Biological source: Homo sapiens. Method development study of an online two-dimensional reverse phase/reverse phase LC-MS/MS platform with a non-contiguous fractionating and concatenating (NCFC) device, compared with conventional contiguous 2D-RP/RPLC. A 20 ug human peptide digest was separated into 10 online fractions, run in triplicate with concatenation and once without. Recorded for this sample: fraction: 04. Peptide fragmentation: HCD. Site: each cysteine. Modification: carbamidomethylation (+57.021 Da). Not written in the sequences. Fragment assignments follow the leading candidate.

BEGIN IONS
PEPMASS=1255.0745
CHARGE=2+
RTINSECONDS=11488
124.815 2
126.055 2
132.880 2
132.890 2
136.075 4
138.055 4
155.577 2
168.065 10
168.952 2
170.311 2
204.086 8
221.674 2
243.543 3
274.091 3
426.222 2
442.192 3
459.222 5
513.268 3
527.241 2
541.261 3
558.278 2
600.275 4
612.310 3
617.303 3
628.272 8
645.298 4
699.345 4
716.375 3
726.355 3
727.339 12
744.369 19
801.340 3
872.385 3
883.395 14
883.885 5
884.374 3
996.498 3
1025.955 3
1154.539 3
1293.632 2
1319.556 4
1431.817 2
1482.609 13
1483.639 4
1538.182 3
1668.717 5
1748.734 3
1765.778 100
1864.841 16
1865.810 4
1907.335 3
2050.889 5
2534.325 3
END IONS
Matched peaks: 426.222 = y3, 801.340 = y6, 872.385 = y7, 1319.556 = y11, 1482.609 = y12, 1668.717 = y14, 1765.778 = y15, 883.395 = y15^2, 1864.841 = y16, 2050.889 = y17, 1025.955 = y17^2, 459.222 = b5, 645.298 = b6, 744.369 = b7, 1748.734 = y15-NH3, 442.192 = b5-NH3, 628.272 = b6-NH3, 726.355 = b7-H2O, 727.339 = b7-NH3, 617.303 = a6, 716.375 = a7, 136.075 = Imm-Y
ID: GSSNLWVPSVYCSSLACTNHNR
Match confidence: strong
Modifications: only the fixed ones
Precursor error: +2.8 ppm
Bonds covered: 9 of 21
Measured neutral mass: 2508.134 Da